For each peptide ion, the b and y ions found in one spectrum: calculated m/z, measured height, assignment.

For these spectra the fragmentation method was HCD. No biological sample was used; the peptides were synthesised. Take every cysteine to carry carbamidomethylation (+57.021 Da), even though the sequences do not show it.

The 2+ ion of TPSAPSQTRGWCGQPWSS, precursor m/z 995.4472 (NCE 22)
357.177 100 b4
476.214 999 y4
757.844 61 b14^2
817.362 388 y14^2
821.325 104 y7
852.881 76 y15^2
896.397 105 y16^2
899.410 320 b16^2
942.926 477 b17^2
1169.570 72 b11
1514.681 453 b14
1633.718 80 y14

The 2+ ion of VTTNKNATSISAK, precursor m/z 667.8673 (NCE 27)
147.113 175 y1
201.123 211 b2
218.150 149 y2
305.182 410 y3
416.214 65 b4
418.266 79 y4
460.264 51 y9^2
505.298 107 y5
517.285 153 y10^2
544.309 83 b5
559.296 226 b11^2
567.809 999 y11^2
606.346 129 y6
618.333 719 y12^2
677.383 202 y7
729.389 78 b7
791.426 693 y8
830.437 100 b8
917.469 43 b9
919.521 233 y9
1030.553 67 b10
1033.564 172 y10
1117.585 121 b11
1134.611 297 y11
1188.622 88 b12

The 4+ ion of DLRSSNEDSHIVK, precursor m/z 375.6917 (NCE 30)
147.113 999 y1
229.118 42 b2
246.181 471 y2
248.666 230 y4^2
292.182 603 y5^2
349.695 206 y6^2
359.265 341 y3
385.219 220 b3
414.217 48 y7^2
424.549 126 y11^3
472.251 154 b4
496.324 180 y4
559.283 265 b5
583.356 228 y5
673.326 104 b6
698.383 227 y6
827.426 45 y7

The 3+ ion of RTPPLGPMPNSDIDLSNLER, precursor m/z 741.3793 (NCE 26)
175.119 47 y1
226.634 3 b4^2
258.156 107 b2
304.162 37 y2
311.687 30 b6^2
360.214 283 b7^2
366.206 7 y6^2
417.246 35 y3
425.734 40 b8^2
474.260 17 b9^2
480.261 29 y8^2
531.282 116 b10^2
531.289 116 y4
565.346 167 b5
574.798 82 b11^2
581.291 7 y10^2
618.321 304 y5
622.367 499 b6
632.311 106 b12^2
638.312 7 y11^2
686.839 999 y12^2
688.853 141 b13^2
731.405 217 y6
746.367 61 b14^2
752.359 7 y13^2
800.885 46 y14^2
802.909 65 b15^2
829.396 73 y15^2
846.425 567 b16^2
846.432 567 y7
850.460 979 b8
903.446 7 b17^2
959.516 173 y8
959.988 15 b18^2
982.991 69 y18^2
1061.556 41 b10
1074.543 115 y9
1148.588 13 b11
1161.575 106 y10
1263.615 76 b12
1275.618 55 y11
1372.670 205 y12
1503.711 8 y13

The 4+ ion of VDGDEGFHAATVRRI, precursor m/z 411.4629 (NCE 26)
132.102 12 y1
215.103 131 b2
272.124 8 b3
288.203 6 y2
308.523 52 y8^3
322.714 7 y5^2
357.545 19 y9^3
358.232 33 y6^2
376.553 115 y10^3
387.151 6 b4
393.751 154 y7^2
419.567 187 y11^3
457.909 212 y12^3
462.280 344 y8^2
476.916 890 y13^3
515.259 999 y14^3
535.815 197 y9^2
564.325 894 y10^2
628.847 460 y11^2
686.360 235 y12^2
714.871 45 y13^2

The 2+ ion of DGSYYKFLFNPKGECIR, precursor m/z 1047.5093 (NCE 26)
175.119 146 y1
260.088 59 b3
423.151 109 b4
448.234 103 y3
577.276 43 y4
586.214 177 b5
634.298 235 y5
690.858 53 y11^2
714.309 93 b6
754.906 307 y12^2
762.393 36 y6
836.437 254 y13^2
859.445 706 y7
861.378 355 b7
917.969 119 y14^2
961.485 104 y15^2
973.488 458 y8
974.462 373 b8
989.996 999 y16^2
1120.557 446 y9
1121.530 240 b9
1233.641 319 y10
1235.573 120 b10
1380.709 315 y11
1508.804 44 y12

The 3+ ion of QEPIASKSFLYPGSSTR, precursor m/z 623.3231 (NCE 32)
175.119 41 y1
258.108 155 b2
302.656 342 y6^2
363.199 22 y3
384.188 52 y7^2
450.231 65 y4
507.252 166 y5
604.305 999 y6
665.344 43 y12^2
700.862 90 y13^2
757.404 47 y14^2
767.368 271 y7
796.901 15 b15^2
805.930 256 y15^2
880.452 110 y8
1027.521 61 y9
1114.553 165 y10
1242.648 15 y11
1329.680 23 y12

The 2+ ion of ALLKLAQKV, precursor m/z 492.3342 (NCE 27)
118.086 249 y1
185.128 951 b2
246.181 553 y2
298.213 251 b3
343.732 97 y6^2
374.240 126 y3
400.274 719 y7^2
426.307 93 b4
433.795 184 b8^2
445.277 276 y4
456.816 336 y8^2
539.392 214 b5
558.361 491 y5
610.429 337 b6
686.456 724 y6
738.487 999 b7
799.540 974 y7

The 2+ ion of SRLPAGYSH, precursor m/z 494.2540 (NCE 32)
156.077 999 y1
227.642 2 b4^2
243.109 348 y2
244.140 74 b2
291.672 9 b6^2
316.145 22 y6^2
357.224 58 b3
372.687 9 y7^2
373.203 15 b7^2
406.172 25 y3
416.719 18 b8^2
450.738 7 y8^2
463.194 42 y4
525.314 57 b5
534.231 26 y5
582.336 199 b6
631.283 107 y6
744.367 39 y7
745.399 331 b7
832.431 455 b8

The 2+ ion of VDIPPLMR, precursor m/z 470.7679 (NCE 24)
175.119 12 y1
215.103 157 b2
258.652 19 y4^2
306.159 4 y2
307.178 837 y5^2
328.187 77 b3
363.720 115 y6^2
419.243 4 y3
425.239 9 b4
516.296 208 y4
613.349 999 y5
726.433 129 y6
841.460 97 y7

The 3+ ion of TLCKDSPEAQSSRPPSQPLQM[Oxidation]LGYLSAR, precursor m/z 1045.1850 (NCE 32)
175.119 298 y1
215.139 426 b2
246.156 78 y2
333.188 78 y3
375.170 468 b3
446.272 73 y4
503.265 120 b4
609.336 48 y5
618.292 641 b5
632.840 90 y11^2
666.357 170 y6
705.324 541 b6
730.844 119 b13^2
779.441 104 y7
837.438 214 y15^2
871.412 33 b16^2
915.488 70 y16^2
926.476 87 y8
931.419 90 b8
935.442 92 b17^2
959.004 96 y17^2
1002.520 256 y18^2
1040.510 115 b19^2
1054.535 68 y9
1066.549 164 y19^2
1102.068 271 y20^2
1104.539 44 b20^2
1130.515 43 b10
1166.589 105 y21^2
1167.619 67 y10
1215.116 999 y22^2
1258.632 615 y23^2
1264.672 149 y11
1316.145 653 y24^2
1460.208 154 y26^2
1460.680 245 b13
1673.868 57 y15

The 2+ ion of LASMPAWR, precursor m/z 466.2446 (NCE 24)
175.119 21 y1
185.128 411 b2
265.148 165 y4^2
272.160 239 b3
330.668 21 y5^2
361.198 8 y2
374.184 6 y6^2
403.201 15 b4
409.703 6 y7^2
432.235 23 y3
529.288 918 y4
660.329 118 y5
747.361 999 y6
818.398 242 y7

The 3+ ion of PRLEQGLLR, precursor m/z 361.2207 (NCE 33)
127.584 41 b2^2
144.605 11 y2^2
175.119 700 y1
184.126 43 b3^2
201.147 39 y3^2
248.648 157 b4^2
254.161 962 b2
288.203 966 y2
312.677 62 b5^2
367.245 169 b3
401.287 289 y3
458.309 999 y4
492.801 117 y8^2
496.288 593 b4
586.367 145 y5
624.346 50 b5
681.368 282 b6
715.410 26 y6

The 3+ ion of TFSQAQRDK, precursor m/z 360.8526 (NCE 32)
147.113 999 y1
416.717 158 y7^2
418.241 121 y3
546.299 194 y4
617.337 815 y5
745.395 88 y6
832.427 77 y7